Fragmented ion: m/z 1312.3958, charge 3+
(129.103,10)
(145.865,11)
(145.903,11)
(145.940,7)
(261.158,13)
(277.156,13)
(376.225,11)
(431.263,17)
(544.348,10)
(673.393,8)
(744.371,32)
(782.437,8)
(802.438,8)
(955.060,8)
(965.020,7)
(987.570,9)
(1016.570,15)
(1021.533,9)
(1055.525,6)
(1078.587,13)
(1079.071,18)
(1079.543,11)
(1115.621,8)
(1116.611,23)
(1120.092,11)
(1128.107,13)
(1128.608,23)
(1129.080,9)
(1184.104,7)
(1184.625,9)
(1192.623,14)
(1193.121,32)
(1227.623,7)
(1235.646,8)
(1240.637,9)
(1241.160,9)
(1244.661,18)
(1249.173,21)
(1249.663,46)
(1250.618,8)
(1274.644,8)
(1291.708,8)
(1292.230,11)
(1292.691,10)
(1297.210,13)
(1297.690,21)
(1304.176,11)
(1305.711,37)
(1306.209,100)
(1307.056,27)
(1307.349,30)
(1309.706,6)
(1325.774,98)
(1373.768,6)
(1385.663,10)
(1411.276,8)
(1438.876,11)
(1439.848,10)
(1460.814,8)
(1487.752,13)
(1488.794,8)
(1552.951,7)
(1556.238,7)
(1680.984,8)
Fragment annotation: {"1306.209": "b23++ M+1", "1325.774": "y12+", "1305.711": "b23++", "1193.121": "b21++ M+1", "1128.608": "b20++ M+1", "1116.611": "b9+", "1249.173": "b22++", "1244.661": "b11+", "431.263": "y4+", "1016.570": "y9+", "1192.623": "b21++", "261.158": "y2+", "1297.210": "b23-NH3++", "277.156": "b2+", "1128.107": "b20++", "376.225": "b3+", "1438.876": "y13+", "544.348": "y5+", "129.103": "y1-H2O+", "1240.637": "b22-NH3++", "987.570": "b8+", "1021.533": "b18++", "1115.621": "y10+", "673.393": "y6+", "802.438": "y7+", "1680.984": "y15+", "1227.623": "b11-NH3+", "1184.104": "b21-NH3++"}
Rank 1: IYVIVDRQEGAKENLAQNNVELIPLVTIEELGLNK
Estimated confidence: very high
Formula: C175H292N46O56 | Calculated mass: 3934.1415 Da | Precursor error: +6.1 ppm | Intensity explained: 56% | Cleavages seen: 17 of 34 | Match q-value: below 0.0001 | Order not shown by the fragments: I1-Y2, I4-Q8, G10-A11, K12-N18, N19-V20, P24-L25, T27-I28, G32-L33, N34-K35

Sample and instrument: The study covers Nitratidesulfovibrio vulgaris str. Hildenborough and Methanococcus maripaludis S2. Conditions of this sample: material: whole cells; medium: CCMA medium, anaerobic, 37 °C; time: stationary phase. The proteins had been digested by trypsin. The instrument was Orbitrap Exploris 480, and the fragmentation method was HCD.